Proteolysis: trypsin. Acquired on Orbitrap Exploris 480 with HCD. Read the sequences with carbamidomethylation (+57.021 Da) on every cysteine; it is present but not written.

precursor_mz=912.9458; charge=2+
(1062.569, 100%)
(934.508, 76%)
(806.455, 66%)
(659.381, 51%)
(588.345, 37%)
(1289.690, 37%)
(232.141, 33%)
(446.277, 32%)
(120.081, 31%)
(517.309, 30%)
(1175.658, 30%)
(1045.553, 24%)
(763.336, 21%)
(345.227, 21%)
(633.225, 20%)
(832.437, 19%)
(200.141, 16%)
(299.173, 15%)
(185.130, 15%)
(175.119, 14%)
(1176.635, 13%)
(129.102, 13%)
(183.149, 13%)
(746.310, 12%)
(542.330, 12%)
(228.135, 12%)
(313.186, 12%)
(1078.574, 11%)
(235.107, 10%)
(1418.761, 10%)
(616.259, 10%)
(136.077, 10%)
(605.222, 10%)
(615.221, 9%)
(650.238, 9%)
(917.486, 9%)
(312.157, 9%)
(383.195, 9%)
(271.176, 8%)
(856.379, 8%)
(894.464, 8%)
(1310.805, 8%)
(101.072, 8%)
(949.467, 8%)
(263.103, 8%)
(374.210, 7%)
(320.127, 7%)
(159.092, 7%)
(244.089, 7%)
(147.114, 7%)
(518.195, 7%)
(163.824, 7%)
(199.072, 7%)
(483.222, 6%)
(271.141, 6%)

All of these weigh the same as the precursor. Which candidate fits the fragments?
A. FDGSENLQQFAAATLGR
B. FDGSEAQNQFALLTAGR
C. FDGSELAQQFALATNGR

Option A. b and y ions matched: 17 for A, 7 for B and 7 for C.

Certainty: near certain
Assigned peaks: 1062.57 y10 | 934.51 y9 | 806.46 y8 | 659.38 y7 | 588.35 y6 | 1289.69 y12 | 232.14 y2 | 446.28 y4 | 120.08 imm. F | 517.31 y5 | 1175.66 y11 | 1045.55 y10-NH3 | 763.34 b7 | 345.23 y3 | 633.23 b6-NH3 | 200.14 internal NL-CO | 175.12 y1 | 746.31 b7-NH3 | 228.14 internal NL | 235.11 a2 | 1418.76 y13 | 650.24 b6 | 917.49 y9-NH3 | 101.07 imm. Q | 263.10 b2 | 320.13 b3 | 518.20 b5-H2O